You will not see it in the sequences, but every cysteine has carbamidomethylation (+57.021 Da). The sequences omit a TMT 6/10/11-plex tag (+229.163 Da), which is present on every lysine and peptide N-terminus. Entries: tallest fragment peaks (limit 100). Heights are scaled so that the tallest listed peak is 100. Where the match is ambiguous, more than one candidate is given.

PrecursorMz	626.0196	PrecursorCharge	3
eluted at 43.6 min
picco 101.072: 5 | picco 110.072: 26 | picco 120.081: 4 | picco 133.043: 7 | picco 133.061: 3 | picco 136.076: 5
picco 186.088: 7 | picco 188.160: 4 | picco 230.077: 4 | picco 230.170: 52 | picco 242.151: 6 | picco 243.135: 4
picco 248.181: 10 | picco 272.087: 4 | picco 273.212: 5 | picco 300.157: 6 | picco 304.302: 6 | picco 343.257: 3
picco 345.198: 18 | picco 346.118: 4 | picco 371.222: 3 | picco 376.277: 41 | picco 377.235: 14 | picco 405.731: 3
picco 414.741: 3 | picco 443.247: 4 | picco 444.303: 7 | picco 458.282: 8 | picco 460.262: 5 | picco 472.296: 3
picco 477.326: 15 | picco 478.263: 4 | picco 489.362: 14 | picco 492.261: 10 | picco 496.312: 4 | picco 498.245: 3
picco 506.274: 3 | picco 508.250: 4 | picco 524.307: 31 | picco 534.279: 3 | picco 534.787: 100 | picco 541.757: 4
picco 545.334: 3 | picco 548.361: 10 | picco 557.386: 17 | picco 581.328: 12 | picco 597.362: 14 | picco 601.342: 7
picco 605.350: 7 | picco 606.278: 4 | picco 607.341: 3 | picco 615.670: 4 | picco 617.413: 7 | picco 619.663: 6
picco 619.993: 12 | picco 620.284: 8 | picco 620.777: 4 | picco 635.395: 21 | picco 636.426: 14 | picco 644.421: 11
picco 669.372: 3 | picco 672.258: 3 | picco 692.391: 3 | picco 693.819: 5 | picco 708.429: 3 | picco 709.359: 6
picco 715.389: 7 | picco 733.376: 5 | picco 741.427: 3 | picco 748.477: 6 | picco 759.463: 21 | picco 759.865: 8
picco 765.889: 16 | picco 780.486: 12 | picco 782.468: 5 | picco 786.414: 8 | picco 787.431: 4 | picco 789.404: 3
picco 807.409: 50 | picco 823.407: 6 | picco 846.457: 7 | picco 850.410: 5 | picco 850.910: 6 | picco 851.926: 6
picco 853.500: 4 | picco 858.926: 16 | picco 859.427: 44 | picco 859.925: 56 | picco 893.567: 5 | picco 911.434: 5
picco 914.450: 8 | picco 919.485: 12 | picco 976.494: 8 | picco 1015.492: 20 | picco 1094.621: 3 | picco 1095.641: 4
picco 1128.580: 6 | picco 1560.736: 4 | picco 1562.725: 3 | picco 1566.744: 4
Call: ELENANDLLSATK
ID confidence: 98%
Mods: only the fixed ones
Precursor error: +0.8 ppm
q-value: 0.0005
Protein: Nucleoprotein TPR (Tpr, F1MA98)
Protein's organism: Rattus norvegicus
Observed mass: 1875.037 Da
Fragment annotation: intact tag 230.170, y1 376.277, a2 444.303, b2 472.296, y2 477.326, y3 548.361, b3 601.342, y4 635.395, b4 715.389, y5 748.477, b5 786.414, b7 1015.492, b8 1128.580

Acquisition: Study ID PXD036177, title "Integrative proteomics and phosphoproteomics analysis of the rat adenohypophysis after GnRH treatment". The biological material was derived from Rattus norvegicus. The study asks how gonadotropin-releasing hormone (GnRH) stimulation changes protein abundance and protein phosphorylation in the rat adenohypophysis, in relation to FSH synthesis and secretion. Male rats received a GnRH analog (gonadorelin) or served as negative controls, three pooled replicates per group. Samples were TMT-labelled, combined, fractionated by high-pH HPLC and analysed for the proteome and an IMAC-enriched phosphoproteome. The sample: material: adenohypophysis; multiplexed conditions: negative control and GnRH (gonadorelin) treated. Digestion was done with trypsin. Precursors were fragmented using HCD; instrument: Q Exactive HF.